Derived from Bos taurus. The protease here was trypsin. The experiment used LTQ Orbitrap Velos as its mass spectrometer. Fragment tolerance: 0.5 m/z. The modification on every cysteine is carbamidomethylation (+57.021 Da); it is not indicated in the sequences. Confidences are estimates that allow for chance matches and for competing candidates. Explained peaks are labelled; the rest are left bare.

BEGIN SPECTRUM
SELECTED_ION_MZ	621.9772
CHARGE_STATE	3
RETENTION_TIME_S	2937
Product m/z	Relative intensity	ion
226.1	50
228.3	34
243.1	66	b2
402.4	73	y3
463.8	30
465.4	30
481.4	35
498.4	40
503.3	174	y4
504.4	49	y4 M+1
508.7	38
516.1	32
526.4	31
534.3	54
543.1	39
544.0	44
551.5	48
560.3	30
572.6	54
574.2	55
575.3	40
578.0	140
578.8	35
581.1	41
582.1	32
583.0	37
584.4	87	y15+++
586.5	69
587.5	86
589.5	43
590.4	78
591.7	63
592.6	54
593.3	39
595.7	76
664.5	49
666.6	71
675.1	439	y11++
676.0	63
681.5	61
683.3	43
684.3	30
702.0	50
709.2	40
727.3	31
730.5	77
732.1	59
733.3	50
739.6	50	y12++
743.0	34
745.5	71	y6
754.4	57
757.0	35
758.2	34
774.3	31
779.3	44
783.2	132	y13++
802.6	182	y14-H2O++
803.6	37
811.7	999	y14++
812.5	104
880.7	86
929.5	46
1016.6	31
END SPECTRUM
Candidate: NQGSEPKYSQELTLNR
Assignment confidence: good, 90%
Modifications: none
Elemental formula: C78H126N24O29
Calculated monoisotopic mass: 1862.9123 Da
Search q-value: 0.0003